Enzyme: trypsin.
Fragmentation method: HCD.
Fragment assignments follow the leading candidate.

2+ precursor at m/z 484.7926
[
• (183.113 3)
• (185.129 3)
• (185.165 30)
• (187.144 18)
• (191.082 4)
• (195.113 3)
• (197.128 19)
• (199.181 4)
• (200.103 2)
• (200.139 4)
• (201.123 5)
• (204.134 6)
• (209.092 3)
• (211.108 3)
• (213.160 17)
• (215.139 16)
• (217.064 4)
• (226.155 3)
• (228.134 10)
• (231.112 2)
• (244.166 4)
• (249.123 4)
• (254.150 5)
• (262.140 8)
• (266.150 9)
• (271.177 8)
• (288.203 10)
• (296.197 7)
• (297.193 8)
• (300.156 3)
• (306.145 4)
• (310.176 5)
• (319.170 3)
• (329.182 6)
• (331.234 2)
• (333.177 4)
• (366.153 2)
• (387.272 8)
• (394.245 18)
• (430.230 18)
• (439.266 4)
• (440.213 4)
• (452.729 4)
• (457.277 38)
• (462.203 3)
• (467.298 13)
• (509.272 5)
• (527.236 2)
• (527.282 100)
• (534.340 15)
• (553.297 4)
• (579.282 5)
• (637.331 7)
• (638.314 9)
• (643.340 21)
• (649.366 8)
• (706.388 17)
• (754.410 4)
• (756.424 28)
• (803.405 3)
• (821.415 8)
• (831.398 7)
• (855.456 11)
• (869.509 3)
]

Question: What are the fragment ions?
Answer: 185.165 a2, 204.134 y2, 213.160 b2, 254.150 int PGV, 300.156 int IGE, 457.277 y5, 643.340 y7, 756.424 y8, 869.509 y9

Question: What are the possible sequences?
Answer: VLIGEPGVGK (confidence 99%)

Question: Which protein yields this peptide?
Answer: Probable chaperone protein ClpB 2 (clpB2, Q8KA87), residues 206 to 215 (shared; other genes: 1).